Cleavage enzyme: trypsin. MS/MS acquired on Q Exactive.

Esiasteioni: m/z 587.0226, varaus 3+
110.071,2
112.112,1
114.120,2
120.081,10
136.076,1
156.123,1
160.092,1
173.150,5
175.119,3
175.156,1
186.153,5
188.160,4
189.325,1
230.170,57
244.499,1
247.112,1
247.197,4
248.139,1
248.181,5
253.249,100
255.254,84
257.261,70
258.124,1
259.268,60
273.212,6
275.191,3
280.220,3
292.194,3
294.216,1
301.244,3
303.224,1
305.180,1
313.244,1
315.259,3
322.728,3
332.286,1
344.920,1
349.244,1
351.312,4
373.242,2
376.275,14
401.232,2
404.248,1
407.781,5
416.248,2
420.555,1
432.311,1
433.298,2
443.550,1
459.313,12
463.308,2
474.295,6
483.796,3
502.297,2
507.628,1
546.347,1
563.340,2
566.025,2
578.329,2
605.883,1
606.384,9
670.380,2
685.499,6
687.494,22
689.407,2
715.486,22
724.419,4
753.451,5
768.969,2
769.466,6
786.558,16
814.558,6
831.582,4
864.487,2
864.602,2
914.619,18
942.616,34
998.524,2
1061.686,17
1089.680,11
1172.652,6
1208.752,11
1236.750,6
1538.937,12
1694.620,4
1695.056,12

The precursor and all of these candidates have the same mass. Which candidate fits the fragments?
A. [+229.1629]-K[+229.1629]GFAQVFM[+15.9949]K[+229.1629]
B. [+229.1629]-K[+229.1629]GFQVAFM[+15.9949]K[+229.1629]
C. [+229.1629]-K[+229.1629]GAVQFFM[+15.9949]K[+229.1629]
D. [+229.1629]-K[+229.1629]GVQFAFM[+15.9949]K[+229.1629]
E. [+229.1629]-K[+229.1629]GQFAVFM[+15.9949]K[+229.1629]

The answer is C. Matched ions (b and y): 7 for A, 7 for B, 10 for C, 7 for D and 7 for E.

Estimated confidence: 0.99
Assigned peaks: 230.170 -> cleaved tag | 942.616 -> b5 | 715.486 -> b3 | 687.494 -> a3 | 914.619 -> a5 | 1061.686 -> a6 | 786.558 -> a4 | 376.275 -> y1 | 459.313 -> y2-CH4SO | 1208.752 -> a7 | 1089.680 -> b6 | 120.081 -> imm(F) | 606.384 -> y3-CH4SO | 1236.750 -> b7 | 814.558 -> b4 | 753.451 -> y4-CH4SO | 407.781 -> b4^2+ | 322.728 -> b2^2+ | 670.380 -> y3 | 294.216 -> b1^2+ | 349.244 -> b3-H2O^2+